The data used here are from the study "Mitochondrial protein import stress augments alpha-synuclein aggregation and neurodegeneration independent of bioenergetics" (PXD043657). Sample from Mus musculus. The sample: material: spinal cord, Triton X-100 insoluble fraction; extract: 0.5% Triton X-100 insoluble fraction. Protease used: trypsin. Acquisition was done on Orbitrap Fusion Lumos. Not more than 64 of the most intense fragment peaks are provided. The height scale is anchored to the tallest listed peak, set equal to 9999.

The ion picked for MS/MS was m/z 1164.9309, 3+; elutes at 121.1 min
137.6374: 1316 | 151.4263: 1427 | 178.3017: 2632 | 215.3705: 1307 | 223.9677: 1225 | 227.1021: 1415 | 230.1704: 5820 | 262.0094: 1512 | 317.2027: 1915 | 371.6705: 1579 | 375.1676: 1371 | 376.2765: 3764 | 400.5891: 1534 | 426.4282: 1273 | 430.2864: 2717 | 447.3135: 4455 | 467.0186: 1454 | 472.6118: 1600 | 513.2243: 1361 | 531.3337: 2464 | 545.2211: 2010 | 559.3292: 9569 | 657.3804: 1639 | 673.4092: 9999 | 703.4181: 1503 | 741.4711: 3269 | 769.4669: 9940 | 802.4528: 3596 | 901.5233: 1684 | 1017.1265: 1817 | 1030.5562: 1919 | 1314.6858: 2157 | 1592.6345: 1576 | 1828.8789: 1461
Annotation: 376.28 = y1, 447.31 = y2, 673.41 = y4, 802.45 = y5, 901.52 = y6, 1030.56 = y7, 317.20 = b1, 430.29 = b2, 559.33 = b3, 769.47 = b5, 531.33 = a3, 741.47 = a5, 227.10 = internal EP, 545.22 = internal PSSGTD, 230.17 = whole tag
Rank 1: (tmt)-SLEPLPSSGTDFGALGEEAEFVEVEPEAK(tmt)
Confidence: very likely, 90%
Runners-up: n/a
PTMs: a TMT 6/10/11-plex tag on the N-terminus and a TMT 6/10/11-plex tag on K29
Molecular formula: C150[13C]8H244N32[15N]2O54
Calculated mass: 3491.7601 Da
Explained intensity: 68%
Bonds covered: 10 of 28
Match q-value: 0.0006
Species: Mus musculus